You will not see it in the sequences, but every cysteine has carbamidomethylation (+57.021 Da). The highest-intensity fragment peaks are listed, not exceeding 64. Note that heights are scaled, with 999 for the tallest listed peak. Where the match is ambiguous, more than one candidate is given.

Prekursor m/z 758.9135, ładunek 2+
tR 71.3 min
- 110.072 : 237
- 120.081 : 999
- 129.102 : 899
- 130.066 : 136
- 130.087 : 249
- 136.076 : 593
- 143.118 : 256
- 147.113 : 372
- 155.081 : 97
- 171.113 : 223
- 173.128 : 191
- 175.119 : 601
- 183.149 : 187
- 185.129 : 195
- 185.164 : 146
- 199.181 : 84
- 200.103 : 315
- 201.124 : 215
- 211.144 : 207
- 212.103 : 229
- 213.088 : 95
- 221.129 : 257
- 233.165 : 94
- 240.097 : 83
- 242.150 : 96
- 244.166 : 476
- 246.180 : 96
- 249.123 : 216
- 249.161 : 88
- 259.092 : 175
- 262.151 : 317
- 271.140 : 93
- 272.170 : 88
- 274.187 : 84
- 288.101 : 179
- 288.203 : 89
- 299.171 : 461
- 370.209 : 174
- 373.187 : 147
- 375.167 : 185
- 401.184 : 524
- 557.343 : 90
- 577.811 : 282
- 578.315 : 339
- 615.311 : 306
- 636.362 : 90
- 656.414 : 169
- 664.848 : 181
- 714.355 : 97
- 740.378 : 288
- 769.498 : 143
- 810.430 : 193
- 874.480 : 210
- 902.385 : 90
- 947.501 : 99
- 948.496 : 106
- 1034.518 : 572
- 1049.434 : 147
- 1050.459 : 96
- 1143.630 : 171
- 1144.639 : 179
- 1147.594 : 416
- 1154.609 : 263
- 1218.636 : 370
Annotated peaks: 129.102 y1-H2O, 130.087 y1-NH3, 143.118 a2, 147.113 y1, 171.113 b2, 246.180 y2, 271.140 internal-AQA, 299.171 b3, 370.209 b4, 664.848 y12-H2O^2+, 874.480 y8, 1034.518 y9, 1147.594 y10, 1218.636 y11
Potential peptides:
- VAQALCEDLSALVK, probability 90%
Modifications: only the fixed ones
Chemical formula: C65H113N17O22S
Error: +10.4 ppm
Bonds covered: 7 of 13
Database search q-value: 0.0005
Protein match: Dystonin (DST, Q03001)
Organism: Homo sapiens
Residues the ladder does not order: V1-A2, E7-L12

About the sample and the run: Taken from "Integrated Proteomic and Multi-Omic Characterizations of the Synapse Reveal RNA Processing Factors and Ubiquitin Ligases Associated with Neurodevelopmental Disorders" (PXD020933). Species listed for the study: Homo sapiens and Mus musculus. Sample details: strain: hiPSC-derived induced neurons; material: induced neurons; time: 3 weeks; extract: postsynaptic density fraction. Digestion protease: trypsin. MS instrument: Q Exactive | fragmentation: HCD.